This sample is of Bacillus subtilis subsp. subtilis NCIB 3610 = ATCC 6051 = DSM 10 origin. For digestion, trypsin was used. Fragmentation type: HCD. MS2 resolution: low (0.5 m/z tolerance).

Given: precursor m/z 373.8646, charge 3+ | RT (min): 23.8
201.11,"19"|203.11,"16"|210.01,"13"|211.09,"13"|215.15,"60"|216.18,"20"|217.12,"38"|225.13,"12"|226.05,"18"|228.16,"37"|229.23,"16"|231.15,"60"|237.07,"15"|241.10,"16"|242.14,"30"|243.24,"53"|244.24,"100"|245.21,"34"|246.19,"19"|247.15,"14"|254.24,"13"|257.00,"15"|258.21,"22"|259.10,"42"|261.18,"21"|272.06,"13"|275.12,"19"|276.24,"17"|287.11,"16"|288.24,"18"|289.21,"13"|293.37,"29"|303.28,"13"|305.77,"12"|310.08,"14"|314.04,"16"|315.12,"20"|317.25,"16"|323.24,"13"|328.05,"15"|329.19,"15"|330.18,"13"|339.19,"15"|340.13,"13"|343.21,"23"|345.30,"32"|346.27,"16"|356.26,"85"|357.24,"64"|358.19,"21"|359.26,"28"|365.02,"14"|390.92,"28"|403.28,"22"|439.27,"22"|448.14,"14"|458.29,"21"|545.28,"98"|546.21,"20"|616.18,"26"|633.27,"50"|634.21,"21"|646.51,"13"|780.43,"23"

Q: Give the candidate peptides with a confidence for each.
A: EIPFSNEKR
Assignment confidence: 98%

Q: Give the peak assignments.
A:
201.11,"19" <unknown>|203.11,"16" <unknown>|210.01,"13" <unknown>|211.09,"13" <unknown>|215.15,"60" <a2>|216.18,"20" <unknown>|217.12,"38" <unknown>|225.13,"12" <b2-H2O>|226.05,"18" <unknown>|228.16,"37" <unknown>|229.23,"16" <unknown>|231.15,"60" <unknown>|237.07,"15" <unknown>|241.10,"16" <unknown>|242.14,"30" <unknown>|243.24,"53" <b2>|244.24,"100" <b4 2+>|245.21,"34" <unknown>|246.19,"19" <unknown>|247.15,"14" <unknown>|254.24,"13" <unknown>|257.00,"15" <unknown>|258.21,"22" <unknown>|259.10,"42" <unknown>|261.18,"21" <unknown>|272.06,"13" <unknown>|275.12,"19" <unknown>|276.24,"17" <unknown>|287.11,"16" <unknown>|288.24,"18" <unknown>|289.21,"13" <unknown>|293.37,"29" <unknown>|303.28,"13" <y2>|305.77,"12" <unknown>|310.08,"14" <unknown>|314.04,"16" <unknown>|315.12,"20" <unknown>|317.25,"16" <y5 2+>|323.24,"13" <unknown>|328.05,"15" <unknown>|329.19,"15" <unknown>|330.18,"13" <unknown>|339.19,"15" <unknown>|340.13,"13" <unknown>|343.21,"23" <unknown>|345.30,"32" <unknown>|346.27,"16" <unknown>|356.26,"85" <unknown>|357.24,"64" <unknown>|358.19,"21" <unknown>|359.26,"28" <unknown>|365.02,"14" <unknown>|390.92,"28" <y6 2+>|403.28,"22" <unknown>|439.27,"22" <y7 2+>|448.14,"14" <unknown>|458.29,"21" <unknown>|545.28,"98" <unknown>|546.21,"20" <unknown>|616.18,"26" <unknown>|633.27,"50" <y5>|634.21,"21" <y5 13C>|646.51,"13" <unknown>|780.43,"23" <y6>

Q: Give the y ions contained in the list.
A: y2, y5, y6 and y7.

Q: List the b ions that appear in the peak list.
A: b2 and b4.

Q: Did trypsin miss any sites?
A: Total missed: 1 (after K8).

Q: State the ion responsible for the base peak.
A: That's b4 2+ at m/z 244.24, in other words the first 4 residues (EIPF), charge 2+.